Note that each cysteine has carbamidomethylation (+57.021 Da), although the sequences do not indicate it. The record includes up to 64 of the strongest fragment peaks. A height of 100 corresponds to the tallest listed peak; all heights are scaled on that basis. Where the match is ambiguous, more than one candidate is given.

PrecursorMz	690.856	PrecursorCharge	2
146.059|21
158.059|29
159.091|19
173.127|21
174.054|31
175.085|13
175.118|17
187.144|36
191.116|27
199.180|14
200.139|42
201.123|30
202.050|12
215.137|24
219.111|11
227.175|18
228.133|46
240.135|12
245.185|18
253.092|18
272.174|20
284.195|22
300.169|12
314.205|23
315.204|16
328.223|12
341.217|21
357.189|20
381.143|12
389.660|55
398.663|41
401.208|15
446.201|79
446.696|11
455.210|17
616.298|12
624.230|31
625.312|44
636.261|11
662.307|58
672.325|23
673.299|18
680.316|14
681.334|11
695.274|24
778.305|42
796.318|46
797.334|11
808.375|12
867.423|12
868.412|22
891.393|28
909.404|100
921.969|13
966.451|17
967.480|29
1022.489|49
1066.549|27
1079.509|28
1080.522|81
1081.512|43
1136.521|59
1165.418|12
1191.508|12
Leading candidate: HDADGQATLLNLL
Reliability: 99%
Modifications: none
Share of listed intensity explained: 42%
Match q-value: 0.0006
Peaks accounted for: y2-18 (227.175), y2 (245.185), b2 (253.092), internal-TLL (328.223), y3-18 (341.217), b8-18(2+) (389.660), b8(2+) (398.663), b9-18(2+) (446.201), b9-17(2+) (446.696), b9(2+) (455.210), b12-18(2+) (616.298), b6 (624.230), b12(2+) (625.312), b7 (695.274), b8-18 (778.305), b8 (796.318), b9-18 (891.393), b9 (909.404), b10 (1022.489), b11 (1136.521)

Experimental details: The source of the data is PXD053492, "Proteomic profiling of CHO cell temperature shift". Origin (species): Cricetulus griseus. Recorded for this sample: strain: CHO-K1 (monoclonal antibody producing); material: cells; medium: SFM-II; treatment: temperature shift to 31 °C. Proteolysis: trypsin. Fragmentation by HCD; spectra measured on Orbitrap Eclipse.